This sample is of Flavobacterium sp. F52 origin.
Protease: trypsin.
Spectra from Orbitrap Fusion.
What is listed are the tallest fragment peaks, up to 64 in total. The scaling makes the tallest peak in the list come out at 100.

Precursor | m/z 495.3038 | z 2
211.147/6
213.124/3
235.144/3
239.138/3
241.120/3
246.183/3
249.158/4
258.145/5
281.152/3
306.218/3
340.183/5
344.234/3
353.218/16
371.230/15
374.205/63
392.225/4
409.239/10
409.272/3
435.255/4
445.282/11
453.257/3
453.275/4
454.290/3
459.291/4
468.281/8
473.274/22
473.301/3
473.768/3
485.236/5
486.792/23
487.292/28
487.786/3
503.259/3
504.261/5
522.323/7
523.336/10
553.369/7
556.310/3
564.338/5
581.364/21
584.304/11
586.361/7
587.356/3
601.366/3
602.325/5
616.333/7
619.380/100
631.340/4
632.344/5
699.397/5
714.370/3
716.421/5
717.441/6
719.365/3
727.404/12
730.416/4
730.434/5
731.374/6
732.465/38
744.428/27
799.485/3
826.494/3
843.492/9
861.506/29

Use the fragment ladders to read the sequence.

A precursor at m/z 495.3038 with charge 2+ means a neutral mass of 988.593 Da.

y series, C-terminal end first, starting from the mass of water plus a proton (19.018):
y2 246.183: +227.165 = possibly K + V
y3 409.239: +163.056 = Y
y4 522.323: +113.084 = L/I
y5 619.380: +97.057 = P
y6 732.465: +113.085 = L/I
y7 861.506: +129.041 = E
From: last y ion; to: whole peptide (MH+); difference: 128.09 = K

b fragments, read from the N-terminus, starting with one proton (1.007):
b2 258.145: +257.138 = possibly E + K, or R + T
b3 371.230: +113.085 = L/I
b4 468.281: +97.051 = P
b5 581.364: +113.083 = L/I
b6 744.428: +163.064 = Y
b7 843.492: +99.064 = V
From the last b ion up to MH+ less water: 128.10 = K

The matching peptide is KEIPLYVK; 988.596 Da is its calculated mass. These steps cannot tell L from I.

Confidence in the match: firm
Identified fragments:
- b2-NH3, 241.12
- y2, 246.18
- b2, 258.15
- b3-H2O, 353.22
- b3, 371.23
- internal PLY, 374.21
- y3, 409.24
- b4, 468.28
- internal PLYV, 473.27
- prec-NH3++, 486.79
- internal IPLY, 487.29
- y4, 522.32
- a5, 553.37
- b5-NH3, 564.34
- b5, 581.36
- y5, 619.38
- b6-NH3, 727.40
- y6, 732.47
- b6, 744.43
- b7, 843.49
- y7, 861.51